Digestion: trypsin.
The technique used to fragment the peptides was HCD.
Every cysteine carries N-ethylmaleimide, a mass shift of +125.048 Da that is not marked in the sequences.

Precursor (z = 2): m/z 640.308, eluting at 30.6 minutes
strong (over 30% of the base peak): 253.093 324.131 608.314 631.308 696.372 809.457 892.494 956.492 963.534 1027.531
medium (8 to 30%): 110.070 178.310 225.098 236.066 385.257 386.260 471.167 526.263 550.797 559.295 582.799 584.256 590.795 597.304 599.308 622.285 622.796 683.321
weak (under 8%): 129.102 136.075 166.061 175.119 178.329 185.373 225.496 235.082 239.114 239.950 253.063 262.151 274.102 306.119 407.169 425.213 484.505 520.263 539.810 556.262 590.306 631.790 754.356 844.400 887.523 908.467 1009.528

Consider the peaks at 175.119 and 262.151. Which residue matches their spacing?
The residue mass of serine (S) is 87.032, which matches the gap of 87.032.

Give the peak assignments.
175.12 [y1 +R], 262.15 [y2 +S], 425.21 [y3 +Y], 526.26 [y4 +T], 597.30 [y5 +A], 696.37 [y6 +V], 809.46 [y7 +L], 956.49 [y8 +M[+15.9949]], 1027.53 [y9 +A], 582.80 [y10 2+ +H], 253.09 [b2 +DH], 324.13 [b3 +A], 471.17 [b4 +M[+15.9949]], 584.26 [b5 +L], 683.32 [b6 +V], 754.36 [b7 +A], 892.49 [y8-CH4SO], 963.53 [y9-CH4SO], 1009.53 [y9-H2O], 550.80 [y10-CH4SO 2+], 235.08 [b2-H2O], 306.12 [b3-H2O], 407.17 [b4-CH4SO], 225.10 [a2], 608.31 [precursor-CH4SO 2+], 631.31 [precursor-H2O 2+], 631.79 [precursor-NH3 2+], 110.07 [immonium H], 136.08 [immonium Y]

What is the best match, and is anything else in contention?
- DHAM[+15.9949]LVATYSR: firm